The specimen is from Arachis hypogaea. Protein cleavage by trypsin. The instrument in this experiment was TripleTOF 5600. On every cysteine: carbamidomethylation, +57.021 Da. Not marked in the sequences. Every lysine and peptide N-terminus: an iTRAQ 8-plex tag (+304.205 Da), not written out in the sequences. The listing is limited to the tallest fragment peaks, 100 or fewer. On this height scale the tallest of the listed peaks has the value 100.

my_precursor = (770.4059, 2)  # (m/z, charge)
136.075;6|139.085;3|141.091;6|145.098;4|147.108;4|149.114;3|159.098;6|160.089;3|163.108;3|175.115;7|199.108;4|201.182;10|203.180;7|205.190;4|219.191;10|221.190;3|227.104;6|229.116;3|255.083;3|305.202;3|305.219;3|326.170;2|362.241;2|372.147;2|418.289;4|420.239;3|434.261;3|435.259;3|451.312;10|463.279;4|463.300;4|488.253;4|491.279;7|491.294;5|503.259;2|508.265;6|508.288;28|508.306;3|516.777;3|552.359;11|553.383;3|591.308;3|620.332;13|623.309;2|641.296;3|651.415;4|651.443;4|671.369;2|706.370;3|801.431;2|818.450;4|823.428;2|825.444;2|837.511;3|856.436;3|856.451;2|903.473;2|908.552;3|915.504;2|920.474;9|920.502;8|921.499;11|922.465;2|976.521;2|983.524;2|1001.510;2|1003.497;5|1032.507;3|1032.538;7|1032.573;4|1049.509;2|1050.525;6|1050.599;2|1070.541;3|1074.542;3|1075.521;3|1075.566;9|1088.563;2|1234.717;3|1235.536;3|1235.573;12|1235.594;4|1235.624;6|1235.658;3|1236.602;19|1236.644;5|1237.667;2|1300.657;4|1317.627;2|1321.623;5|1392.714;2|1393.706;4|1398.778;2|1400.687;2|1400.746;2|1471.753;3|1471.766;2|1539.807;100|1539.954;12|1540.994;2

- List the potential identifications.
  WEPTVDGYLR
Confidence in the match: 99%

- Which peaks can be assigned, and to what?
  y4 (508.288) | y5 (623.309) | y7 (823.428) | y8 (920.474) | y9 (1049.509) | b1 (491.294) | b2 (620.332) | b4 (818.450) | b6 (1032.538) | y8-NH3 (903.473) | y9-NH3 (1032.507) | a1 (463.300) | precursor (1539.807) | Imm-Y (136.075)

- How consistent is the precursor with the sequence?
  m/z calculated: 770.4091. Resulting error: -4.1 ppm.

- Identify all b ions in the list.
  b1, b2, b4 and b6.

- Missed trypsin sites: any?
  There are none.

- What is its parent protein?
  heme oxygenase (biliverdin-producing) (Ahy_A04g020992, A0A445DIZ5), residues 107 to 116.